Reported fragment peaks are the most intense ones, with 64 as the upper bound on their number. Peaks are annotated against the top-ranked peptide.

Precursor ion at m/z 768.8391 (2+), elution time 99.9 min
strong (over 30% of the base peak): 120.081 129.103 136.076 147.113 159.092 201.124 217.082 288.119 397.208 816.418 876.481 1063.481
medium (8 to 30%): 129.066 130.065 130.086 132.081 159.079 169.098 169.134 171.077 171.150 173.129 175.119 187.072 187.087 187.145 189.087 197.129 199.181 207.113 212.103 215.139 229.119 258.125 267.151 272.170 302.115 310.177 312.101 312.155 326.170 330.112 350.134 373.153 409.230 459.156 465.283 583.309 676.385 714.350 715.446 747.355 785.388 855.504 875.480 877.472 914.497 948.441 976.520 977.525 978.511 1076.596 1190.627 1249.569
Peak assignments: 129.10: y_1-H2O+, 130.09: y_1-NH3+, 136.08: imm Y, 147.11: y_1+, 159.09: imm W, 189.09: a_2+, 217.08: b_2+, 288.12: b_3+, 310.18: y_2+, 350.13: int DYA, 373.15: int DAW, 397.21: y_3+, 583.31: y_5+, 714.35: y_6+, 785.39: y_7+, 1063.48: y_9+
Top candidate: TDAWDYAMSVSYK
Confidence in the match: 99%
Modified residues: none | Matched intensity: 39% | Bonds covered: 9 of 12 | Stretches of unproven order: T1-D2, D5-Y6, S9-V10

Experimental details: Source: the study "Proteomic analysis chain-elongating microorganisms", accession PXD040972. Conditions of this sample: organism: Clostridium kluyveri-dominated enrichment culture; material: cell pellet; medium: mineral medium. The peptides come from proteins digested with trypsin. Run on Q Exactive, fragmented with HCD.